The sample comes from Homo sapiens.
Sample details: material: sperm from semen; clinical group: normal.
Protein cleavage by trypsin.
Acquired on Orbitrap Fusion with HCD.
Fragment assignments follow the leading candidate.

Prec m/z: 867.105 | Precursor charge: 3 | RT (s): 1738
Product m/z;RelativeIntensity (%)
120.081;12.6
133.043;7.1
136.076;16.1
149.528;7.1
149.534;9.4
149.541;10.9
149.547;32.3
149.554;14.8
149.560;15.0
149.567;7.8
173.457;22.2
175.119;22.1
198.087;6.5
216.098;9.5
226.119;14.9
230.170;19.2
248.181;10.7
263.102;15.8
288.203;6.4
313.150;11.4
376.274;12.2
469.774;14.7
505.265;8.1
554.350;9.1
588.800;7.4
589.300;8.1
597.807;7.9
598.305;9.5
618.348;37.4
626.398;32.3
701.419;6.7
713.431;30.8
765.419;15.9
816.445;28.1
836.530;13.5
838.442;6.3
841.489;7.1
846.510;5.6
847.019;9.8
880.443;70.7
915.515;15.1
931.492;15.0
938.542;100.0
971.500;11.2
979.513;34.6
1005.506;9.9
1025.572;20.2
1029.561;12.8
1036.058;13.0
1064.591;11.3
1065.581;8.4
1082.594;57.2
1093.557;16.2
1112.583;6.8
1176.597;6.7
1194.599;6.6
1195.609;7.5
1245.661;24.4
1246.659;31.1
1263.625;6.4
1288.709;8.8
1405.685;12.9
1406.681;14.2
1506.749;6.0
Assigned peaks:
* 175.12 = y1
* 288.20 = y2
* 626.40 = y5
* 713.43 = y6
* 841.49 = y7
* 938.54 = y8
* 469.77 = y8(2+)
* 1025.57 = y9
* 1082.59 = y10
* 1245.66 = y11
* 1405.69 = y12
* 1506.75 = y13
* 505.27 = b3
* 618.35 = b4
* 765.42 = b5
* 880.44 = b6
* 979.51 = b7
* 1093.56 = b8
* 1194.60 = b9
* 1064.59 = y10-18
* 554.35 = b4-64
* 701.42 = b5-64
* 816.45 = b6-64
* 915.52 = b7-64
* 1029.56 = b8-64
* 1176.60 = b9-18
* 198.09 = internal NT-18
* 216.10 = internal NT
* 226.12 = internal PQ
* 263.10 = internal FD
* 313.15 = internal SPQ
* 120.08 = imm(F)
* 133.04 = imm(C(cam))
* 136.08 = imm(Y)
* 230.17 = cleaved tag
* 1195.61 = b9+i
* 1246.66 = y11+i
* 1406.68 = y12+i
Likeliest peptide: [+229.1629]-M[+15.9949]AGIFDVNTC[+57.0215]YGSPQSPQLIR 0.99
Modified residues: a TMT 6/10/11-plex tag on the N-terminus, oxidation on M1 and carbamidomethylation on C10; Elemental formula: C110[13C]4H180N29[15N]O35S2; Calculated monoisotopic mass: 2598.2773 Da; Backbone bonds with an ion: 16 of 20; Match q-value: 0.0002; Neutral mass: 2598.293 Da; Stretches of unproven order: M1-G3, P17-L19